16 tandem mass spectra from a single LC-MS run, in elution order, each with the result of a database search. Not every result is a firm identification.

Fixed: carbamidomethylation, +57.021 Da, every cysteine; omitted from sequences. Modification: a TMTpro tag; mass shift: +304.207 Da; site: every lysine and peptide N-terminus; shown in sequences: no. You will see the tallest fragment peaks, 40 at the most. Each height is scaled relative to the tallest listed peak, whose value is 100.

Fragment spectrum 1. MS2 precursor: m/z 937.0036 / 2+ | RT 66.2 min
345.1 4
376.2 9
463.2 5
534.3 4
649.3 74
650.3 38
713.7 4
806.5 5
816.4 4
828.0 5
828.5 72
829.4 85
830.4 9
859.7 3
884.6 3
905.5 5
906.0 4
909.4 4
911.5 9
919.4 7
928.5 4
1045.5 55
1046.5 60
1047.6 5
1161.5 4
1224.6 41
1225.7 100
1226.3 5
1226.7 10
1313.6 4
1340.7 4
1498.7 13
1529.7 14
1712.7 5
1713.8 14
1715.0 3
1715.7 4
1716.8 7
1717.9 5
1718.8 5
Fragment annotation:
y3	345.1
b1	376.2
b3	534.3
b4	649.3
b4 13C	650.3
y8	828.5
b6	859.7
b8	1045.5
y12	1224.6
Proposed sequence: ASADPLADPAVTDAVR (prob. 0.90)

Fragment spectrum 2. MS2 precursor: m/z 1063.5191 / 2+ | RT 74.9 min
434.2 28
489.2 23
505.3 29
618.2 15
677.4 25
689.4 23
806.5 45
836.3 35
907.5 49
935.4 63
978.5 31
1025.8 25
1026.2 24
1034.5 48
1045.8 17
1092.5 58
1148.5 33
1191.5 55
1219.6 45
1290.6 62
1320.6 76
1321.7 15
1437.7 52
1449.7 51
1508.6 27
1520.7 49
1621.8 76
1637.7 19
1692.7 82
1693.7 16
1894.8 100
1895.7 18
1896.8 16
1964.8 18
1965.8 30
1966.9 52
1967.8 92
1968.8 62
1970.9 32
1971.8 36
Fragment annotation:
b1	434.2
y5	489.2
b2	505.3
y6	618.2
b4	677.4
y7	689.4
b5	806.5
y8	836.3
y9	907.5
b6	935.4
y10	978.5
b7	1034.5
y11	1092.5
b8	1148.5
y12	1191.5
b9	1219.6
b10	1290.6
y13	1320.6
y13 13C	1321.7
b11	1437.7
y14	1449.7
b12	1508.6
y15	1520.7
y16	1621.8
b13	1637.7
y17	1692.7
y17 13C	1693.7
b16	1894.8
b16 13C	1895.7
Proposed sequence: EATAEEVNAAFAEAADGR (prob. 0.99)

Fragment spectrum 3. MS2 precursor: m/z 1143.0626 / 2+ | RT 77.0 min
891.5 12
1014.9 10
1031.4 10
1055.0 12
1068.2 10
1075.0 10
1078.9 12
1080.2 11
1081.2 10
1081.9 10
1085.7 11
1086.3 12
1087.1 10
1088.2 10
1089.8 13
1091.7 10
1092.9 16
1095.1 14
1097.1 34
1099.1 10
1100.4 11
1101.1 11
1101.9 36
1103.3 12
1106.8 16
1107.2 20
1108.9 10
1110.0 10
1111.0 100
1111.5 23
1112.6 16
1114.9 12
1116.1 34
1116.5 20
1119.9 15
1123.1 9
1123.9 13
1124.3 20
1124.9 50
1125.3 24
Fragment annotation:
b6	891.5
Proposed sequence: GTVTLDGEDVLEM[Oxidation]SVDER (prob. 0.60)

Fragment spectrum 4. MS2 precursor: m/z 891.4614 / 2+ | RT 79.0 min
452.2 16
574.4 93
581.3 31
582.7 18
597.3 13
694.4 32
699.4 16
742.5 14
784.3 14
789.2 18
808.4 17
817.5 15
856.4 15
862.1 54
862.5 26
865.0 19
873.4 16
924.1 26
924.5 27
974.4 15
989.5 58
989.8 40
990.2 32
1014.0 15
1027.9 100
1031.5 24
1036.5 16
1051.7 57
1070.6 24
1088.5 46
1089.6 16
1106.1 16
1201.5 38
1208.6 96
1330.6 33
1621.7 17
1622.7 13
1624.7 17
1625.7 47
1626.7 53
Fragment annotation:
b1	452.2
y6	574.4
b2	581.3
b3	694.4
b5	808.4
y10	974.4
y11	1031.5
b7	1036.5
y12-H2O	1070.6
y12	1088.5
y12 13C	1089.6
y13	1201.5
b9	1208.6
y14	1330.6
Proposed sequence: FEIGGPMGDAGLTGR (prob. 0.99)

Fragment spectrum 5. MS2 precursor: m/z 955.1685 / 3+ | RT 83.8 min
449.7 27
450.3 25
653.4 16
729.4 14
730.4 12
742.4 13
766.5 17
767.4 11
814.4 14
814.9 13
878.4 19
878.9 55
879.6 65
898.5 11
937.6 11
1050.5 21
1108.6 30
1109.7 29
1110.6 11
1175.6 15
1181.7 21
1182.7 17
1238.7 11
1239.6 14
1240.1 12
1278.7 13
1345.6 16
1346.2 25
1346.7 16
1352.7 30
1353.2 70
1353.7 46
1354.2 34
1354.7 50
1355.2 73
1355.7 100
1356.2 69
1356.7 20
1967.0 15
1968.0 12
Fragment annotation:
y7 2+	449.7
b4	653.4
y6	742.4
b5	766.5
b5 13C	767.4
y15 2+	814.4
y16 2+	878.9
y7	898.5
b9	1108.6
b22 2+	1239.6
b24 2+	1345.6
Proposed sequence: GGYAIGLGDEGGFAPAIDRPEEVLR (prob. 0.90)

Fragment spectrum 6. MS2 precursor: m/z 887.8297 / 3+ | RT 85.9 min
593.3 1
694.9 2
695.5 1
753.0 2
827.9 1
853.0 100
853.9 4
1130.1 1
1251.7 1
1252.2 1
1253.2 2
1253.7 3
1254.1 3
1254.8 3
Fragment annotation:
y5	593.3
Proposed sequence: VVGLEIGADDYVTKPFSSR (prob. 0.60)

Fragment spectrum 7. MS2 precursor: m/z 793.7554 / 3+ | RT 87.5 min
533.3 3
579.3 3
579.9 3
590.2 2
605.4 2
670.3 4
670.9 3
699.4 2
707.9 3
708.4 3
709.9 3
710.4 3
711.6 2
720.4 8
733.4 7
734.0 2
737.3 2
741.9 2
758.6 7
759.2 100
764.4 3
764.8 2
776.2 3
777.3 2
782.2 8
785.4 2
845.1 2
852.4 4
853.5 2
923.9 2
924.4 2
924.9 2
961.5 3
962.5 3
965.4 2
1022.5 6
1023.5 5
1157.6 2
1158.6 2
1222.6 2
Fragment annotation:
y5	533.3
y6	590.2
b4	605.4
b12-H2O 2+	670.3
b13 2+	707.9
y14 2+	709.9
y7	737.3
b14 2+	764.4
y8	852.4
y8 13C	853.5
b8	961.5
y9	965.4
y10	1022.5
y10 13C	1023.5
b10	1157.6
b10 13C	1158.6
y12	1222.6
Proposed sequence: ATGADGPSPVSLGIDFGSTGLR (prob. 0.99)

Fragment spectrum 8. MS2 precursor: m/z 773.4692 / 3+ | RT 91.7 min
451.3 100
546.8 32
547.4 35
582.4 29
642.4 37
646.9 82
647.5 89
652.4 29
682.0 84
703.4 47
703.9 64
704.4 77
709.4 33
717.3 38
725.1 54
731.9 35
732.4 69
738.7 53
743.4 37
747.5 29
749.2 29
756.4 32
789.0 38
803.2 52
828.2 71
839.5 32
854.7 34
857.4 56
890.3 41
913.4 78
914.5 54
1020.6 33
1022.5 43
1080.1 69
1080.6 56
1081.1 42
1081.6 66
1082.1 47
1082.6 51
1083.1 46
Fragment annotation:
b4 2+	546.8
b5 2+	582.4
y6	642.4
a1	709.4
b8 2+	732.4
y7	743.4
b9 2+	789.0
y9	913.4
y9 13C	914.5
Proposed sequence: KEILAEIGLTAPDIAR (prob. 0.90)

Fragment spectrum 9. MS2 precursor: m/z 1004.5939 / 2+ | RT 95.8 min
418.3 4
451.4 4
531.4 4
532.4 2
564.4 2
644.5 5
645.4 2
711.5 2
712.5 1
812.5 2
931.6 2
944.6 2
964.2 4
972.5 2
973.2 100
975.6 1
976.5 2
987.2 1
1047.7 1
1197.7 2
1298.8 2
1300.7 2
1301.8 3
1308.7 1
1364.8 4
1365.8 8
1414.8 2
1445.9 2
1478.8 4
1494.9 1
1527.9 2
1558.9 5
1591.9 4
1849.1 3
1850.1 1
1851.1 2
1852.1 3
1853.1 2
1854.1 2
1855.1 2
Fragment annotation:
b1	418.3
y1	451.4
b2	531.4
b2 13C	532.4
y2	564.4
b3	644.5
b3 13C	645.4
y3	711.5
y4	812.5
b7-H2O	944.6
y10	1364.8
Proposed sequence: LLIGGGM[Oxidation]AYTFLK (prob. 0.90)

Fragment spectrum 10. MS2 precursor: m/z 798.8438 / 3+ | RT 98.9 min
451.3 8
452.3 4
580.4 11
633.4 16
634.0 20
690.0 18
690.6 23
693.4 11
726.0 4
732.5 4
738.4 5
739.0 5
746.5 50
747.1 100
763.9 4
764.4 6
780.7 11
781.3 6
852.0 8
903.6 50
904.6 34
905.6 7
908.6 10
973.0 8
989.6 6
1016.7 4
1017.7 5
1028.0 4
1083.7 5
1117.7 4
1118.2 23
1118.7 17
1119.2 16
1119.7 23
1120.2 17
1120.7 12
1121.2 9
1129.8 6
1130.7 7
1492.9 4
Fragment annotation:
y1	451.3
y2	580.4
b6 2+	633.4
b7 2+	690.0
y3	693.4
b8 2+	746.5
y5	903.6
y5 13C	904.6
b11 2+	908.6
b12 2+	973.0
y12 2+	989.6
y6	1016.7
y7	1129.8
Proposed sequence: ISNVKDLLPLLEK (prob. 0.99)

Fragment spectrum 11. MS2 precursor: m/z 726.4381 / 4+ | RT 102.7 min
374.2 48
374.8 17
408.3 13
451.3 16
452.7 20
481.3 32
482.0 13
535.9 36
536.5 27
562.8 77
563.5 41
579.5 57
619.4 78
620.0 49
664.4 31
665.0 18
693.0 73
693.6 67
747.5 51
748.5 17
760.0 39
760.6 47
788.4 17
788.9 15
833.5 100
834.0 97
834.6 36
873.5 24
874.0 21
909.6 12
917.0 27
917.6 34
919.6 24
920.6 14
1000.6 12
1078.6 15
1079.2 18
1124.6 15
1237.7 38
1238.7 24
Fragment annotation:
y1	451.3
y7 2+	535.9
y2	579.5
y10 2+	664.4
y11 2+	693.0
y4	747.5
y4 13C	748.5
b13 2+	760.0
b14 2+	788.4
b6 or y14 2+	833.5
b16 2+	873.5
b17 2+	917.0
y17 2+	1000.6
b20 2+	1078.6
b9	1124.6
b10	1237.7
b10 13C	1238.7
Proposed sequence: TGALSVAGYLPLAGGISPILPAQK (prob. 0.90)

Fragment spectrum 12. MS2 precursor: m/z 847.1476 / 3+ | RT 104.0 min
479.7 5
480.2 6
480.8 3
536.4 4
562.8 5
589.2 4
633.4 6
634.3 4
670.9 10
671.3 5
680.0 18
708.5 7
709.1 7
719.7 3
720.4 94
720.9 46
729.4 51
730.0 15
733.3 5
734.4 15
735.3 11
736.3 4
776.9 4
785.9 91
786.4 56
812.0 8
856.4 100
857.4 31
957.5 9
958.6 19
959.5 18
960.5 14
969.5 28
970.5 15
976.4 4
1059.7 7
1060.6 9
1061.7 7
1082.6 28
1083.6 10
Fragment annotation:
y5	589.2
b11-H2O 2+	670.9
b11 2+	680.0
b12-H2O 2+	720.4
b12 2+	729.4
b13 2+	786.4
y8	856.4
y9	969.5
y10	1082.6
y10 13C	1083.6
Proposed sequence: LGPDAVLTADTVLLPGLAVDER (prob. 0.90)

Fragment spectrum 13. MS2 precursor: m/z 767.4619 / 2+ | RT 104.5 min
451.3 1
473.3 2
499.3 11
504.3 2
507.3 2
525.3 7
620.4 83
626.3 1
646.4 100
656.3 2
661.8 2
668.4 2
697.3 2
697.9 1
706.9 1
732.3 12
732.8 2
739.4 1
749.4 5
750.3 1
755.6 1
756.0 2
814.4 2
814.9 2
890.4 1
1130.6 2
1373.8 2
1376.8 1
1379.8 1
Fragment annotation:
b3	646.4
Proposed sequence: VELSELLSALR (prob. 0.60)

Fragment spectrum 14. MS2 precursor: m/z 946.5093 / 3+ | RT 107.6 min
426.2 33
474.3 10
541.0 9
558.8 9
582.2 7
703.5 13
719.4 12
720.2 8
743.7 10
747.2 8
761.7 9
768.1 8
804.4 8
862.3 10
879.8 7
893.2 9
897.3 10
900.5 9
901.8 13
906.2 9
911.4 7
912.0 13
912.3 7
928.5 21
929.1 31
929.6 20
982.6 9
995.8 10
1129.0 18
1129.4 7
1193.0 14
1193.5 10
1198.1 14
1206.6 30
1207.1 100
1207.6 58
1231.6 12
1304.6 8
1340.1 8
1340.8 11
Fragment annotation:
y4	426.2
y6	582.2
y7	719.4
b12 2+	804.4
b14 2+	911.4
y9-NH3	928.5
b18 2+	1129.0
b8	1206.6
b20 2+	1207.1
y12 or y23 2+	1231.6
Proposed sequence: ADEITLCVSELATNALLHGVPPGR (prob. 0.60)

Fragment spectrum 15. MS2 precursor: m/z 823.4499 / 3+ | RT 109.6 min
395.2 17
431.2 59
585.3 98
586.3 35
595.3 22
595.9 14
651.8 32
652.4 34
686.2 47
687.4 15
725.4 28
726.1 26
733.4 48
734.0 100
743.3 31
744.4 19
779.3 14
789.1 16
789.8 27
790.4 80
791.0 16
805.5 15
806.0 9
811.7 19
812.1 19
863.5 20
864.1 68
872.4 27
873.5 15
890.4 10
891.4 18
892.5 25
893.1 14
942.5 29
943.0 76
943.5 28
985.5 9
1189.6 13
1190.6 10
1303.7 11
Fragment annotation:
y3	431.2
y5	585.3
y5 13C	586.3
b9 2+	651.8
y6	686.2
y6 13C	687.4
y7-H2O	725.4
b10 2+	733.4
y7	743.3
y7 13C	744.4
b11 2+	790.4
b12 2+	863.5
y8-H2O	872.4
y8-H2O 13C	873.5
y8	890.4
b13 2+	892.5
b14 2+	943.0
y9-H2O	985.5
b8	1189.6
b8 13C	1190.6
Proposed sequence: ITLDDDLVLYLFGTPGQQR (prob. 0.90)

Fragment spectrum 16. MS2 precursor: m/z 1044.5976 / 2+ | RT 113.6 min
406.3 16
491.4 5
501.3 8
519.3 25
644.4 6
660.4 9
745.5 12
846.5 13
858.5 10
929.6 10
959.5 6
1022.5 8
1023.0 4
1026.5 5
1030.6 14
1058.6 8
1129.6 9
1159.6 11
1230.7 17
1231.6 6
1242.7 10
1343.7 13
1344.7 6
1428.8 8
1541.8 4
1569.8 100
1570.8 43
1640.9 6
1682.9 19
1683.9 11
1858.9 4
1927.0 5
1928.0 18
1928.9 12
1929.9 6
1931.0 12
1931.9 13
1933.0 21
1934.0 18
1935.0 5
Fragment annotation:
b1	406.3
a2	491.4
b2-H2O	501.3
b2	519.3
y6	660.4
b4	745.5
y8	846.5
b5	858.5
b6	929.6
y9	959.5
y10	1030.6
b7	1058.6
b8	1129.6
y11	1159.6
y12	1230.7
y12 13C	1231.6
b9	1242.7
y13	1343.7
y13 13C	1344.7
b11	1428.8
b12	1541.8
y15	1569.8
y15 13C	1570.8
b13	1640.9
y16	1682.9
y16 13C	1683.9
Proposed sequence: TLPELAEALGELVTTAR (prob. 0.99)

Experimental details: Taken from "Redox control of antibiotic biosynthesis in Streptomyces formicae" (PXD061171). Biological source: Streptomyces formicae. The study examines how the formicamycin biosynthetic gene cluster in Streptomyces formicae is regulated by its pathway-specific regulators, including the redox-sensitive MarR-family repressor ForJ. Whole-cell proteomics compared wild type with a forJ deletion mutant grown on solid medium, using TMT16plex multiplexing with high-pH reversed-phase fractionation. The sample: material: whole-cell biomass; medium: SFM agar; time: 5 days growth. Peptides were produced with trypsin as the protease. The instrument in this experiment was Orbitrap Eclipse; ions were fragmented by CID. The fragment scans are low resolution (about ±0.5 m/z).